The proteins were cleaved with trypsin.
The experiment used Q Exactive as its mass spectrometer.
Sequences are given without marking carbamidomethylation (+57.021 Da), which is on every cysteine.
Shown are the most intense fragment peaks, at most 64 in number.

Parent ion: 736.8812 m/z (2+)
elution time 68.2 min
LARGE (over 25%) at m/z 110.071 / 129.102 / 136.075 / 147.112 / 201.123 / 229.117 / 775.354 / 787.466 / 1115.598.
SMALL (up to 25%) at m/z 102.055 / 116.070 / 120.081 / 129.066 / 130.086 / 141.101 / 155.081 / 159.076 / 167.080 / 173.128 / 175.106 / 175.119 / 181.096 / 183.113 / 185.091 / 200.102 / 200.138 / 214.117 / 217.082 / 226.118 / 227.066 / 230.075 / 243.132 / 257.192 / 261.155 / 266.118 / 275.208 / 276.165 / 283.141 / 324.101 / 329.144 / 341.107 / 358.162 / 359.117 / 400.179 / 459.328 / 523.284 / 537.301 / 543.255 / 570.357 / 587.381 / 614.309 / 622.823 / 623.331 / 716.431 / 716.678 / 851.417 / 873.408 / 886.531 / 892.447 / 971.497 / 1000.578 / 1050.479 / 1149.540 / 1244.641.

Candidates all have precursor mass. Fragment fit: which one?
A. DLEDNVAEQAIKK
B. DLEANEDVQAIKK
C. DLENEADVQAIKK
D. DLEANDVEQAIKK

Select A (DLEDNVAEQAIKK). Series b and y, matched ions: 13 for A, 9 for B, 9 for C and 10 for D.

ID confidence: very high, 99%
Peak assignments:
201.123,a2
129.102,y1-18
787.466,y7
229.117,b2
1115.598,y10
147.112,y1
1244.641,y11
1000.578,y9
275.208,y2
130.086,y1-17
400.179,int DNVA
102.055,immonium E
329.144,int DNV
341.107,int EDN-18
716.431,y6
459.328,y4
359.117,int EDN
886.531,y8
614.309,y11-17^2
570.357,y5-17
230.075,int DN
358.162,b3
587.381,y5
622.823,y11^2
214.117,int NV
243.132,int LE
200.102,int QA